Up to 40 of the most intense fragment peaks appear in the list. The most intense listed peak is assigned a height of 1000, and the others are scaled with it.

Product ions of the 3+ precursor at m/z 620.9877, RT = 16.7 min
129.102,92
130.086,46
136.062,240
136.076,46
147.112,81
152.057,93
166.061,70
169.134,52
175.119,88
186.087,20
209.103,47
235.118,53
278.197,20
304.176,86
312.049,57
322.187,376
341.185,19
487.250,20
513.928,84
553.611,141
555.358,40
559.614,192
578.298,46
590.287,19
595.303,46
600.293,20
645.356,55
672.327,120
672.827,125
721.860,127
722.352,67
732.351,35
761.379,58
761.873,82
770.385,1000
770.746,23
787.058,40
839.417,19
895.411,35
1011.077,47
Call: LAHPVGSPEAAADRQWR - probable, 90%
Mods: none
Molecular formula: C81H125N27O24
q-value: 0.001
Organism: Caulobacter vibrioides
Neutral mass: 1859.941 Da
Residues the ladder does not order: L1-A2, G6-S7, P8-E9, A10-D13, R14-W16
Labelled peaks: 175.119 y1; 209.103 AH internal; 235.118 HP internal; 304.176 b3-H2O; 322.187 b3; 487.250 y8(2+); 513.928 y14(3+); 559.614 y15(3+); 600.293 y10(2+); 645.356 y4; 672.327 y12(2+); 672.827 y12(2+) M+1; 721.860 y13(2+); 761.379 y14-H2O(2+); 761.873 y14-NH3(2+); 770.385 y14(2+)

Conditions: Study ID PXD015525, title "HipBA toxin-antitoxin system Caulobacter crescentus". The specimen is from Caulobacter vibrioides NA1000. Sample details: strain: NA1000; material: cells; genotype: wild type; time: exponential phase; medium: PYE; extract: SCX fraction, IMAC phosphopeptide enrichment. Cleavage enzyme: trypsin. The fragmentation method was HCD, and the measurements were made on Q Exactive.